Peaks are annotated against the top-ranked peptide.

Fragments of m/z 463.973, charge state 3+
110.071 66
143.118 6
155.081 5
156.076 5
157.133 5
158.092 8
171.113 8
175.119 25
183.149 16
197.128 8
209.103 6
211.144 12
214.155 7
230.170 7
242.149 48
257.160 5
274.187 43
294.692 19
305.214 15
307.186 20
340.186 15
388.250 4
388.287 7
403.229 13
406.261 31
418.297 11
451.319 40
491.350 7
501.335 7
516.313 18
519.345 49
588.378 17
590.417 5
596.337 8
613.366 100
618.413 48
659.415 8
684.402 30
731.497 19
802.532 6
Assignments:
| m/z | ion |
|---|---|
| 451.319 | y1 +K[TMTpro] |
| 588.378 | y2 +H |
| 294.692 | y2 2+ |
| 659.415 | y3 +A |
| 406.261 | b1 +[TMTpro]-T |
| 519.345 | b2 +I |
| 618.413 | b3 +V |
| 731.497 | b4 +L |
| 802.532 | b5 +A |
| 501.335 | b2-H2O |
| 491.350 | a2 |
| 590.417 | a3 |
| 209.103 | int AH |
| 110.071 | immonium H |
| 305.214 | cleaved tag |
Assignment: [TMTpro]-TIVLAHK[TMTpro] (prob. 0.99)
Molecular formula: C52[13C]14H114N12[15N]4O15
Matched intensity: 44%
Source protein: S-adenosylmethionine synthase isoform type-2 (MAT2A, P31153)
Residues: 153-159
Taxon: Homo sapiens
Specificity: one end was not made by the enzyme
Residues the ladder does not order: none

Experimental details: Sample from Homo sapiens. The sample: strain: PC3; fraction: 18. The digest was prepared with trypsin. Fragmentation was carried out by HCD, with Q Exactive as the instrument.